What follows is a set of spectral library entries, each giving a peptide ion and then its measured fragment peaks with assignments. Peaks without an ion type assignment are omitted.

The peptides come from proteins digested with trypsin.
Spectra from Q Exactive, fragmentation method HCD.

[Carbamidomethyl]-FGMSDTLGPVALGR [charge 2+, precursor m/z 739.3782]
104.0534|11 imm. M
120.0811|29 imm. F
143.1180|13 int. LG-CO
171.1130|13 int. LG
175.1191|26 y1
177.1023|81 a1
232.1406|17 y2
234.1237|14 a2
262.1188|100 b2
345.2252|14 y3
393.1593|15 b3
416.2628|16 y4
595.2183|11 b5
669.4049|90 y7
678.2513|17 b6-H2O
782.4899|30 y8
883.5379|30 y9
998.5666|26 y10
1085.5948|53 y11
1216.6366|25 y12
1273.6593|26 y13
Probability: 85%

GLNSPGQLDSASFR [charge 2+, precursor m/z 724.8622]
143.1180|21 a2
155.0814|9 int. PG
171.1129|23 b2
175.1189|15 y1
201.1241|12 int. LD-CO
202.0823|20 int. NS
229.1183|11 int. LD
285.1559|19 b3
372.1879|19 b4
539.2698|72 y10++
567.2889|19 y5
582.7863|19 y11++
630.8022|12 y12-H2O++
631.3015|14 y12-H2O++ 13C
682.3162|22 y6
795.4000|24 y7
980.4772|18 y9
1077.5322|100 y10
1164.5627|16 y11
Probability: 99%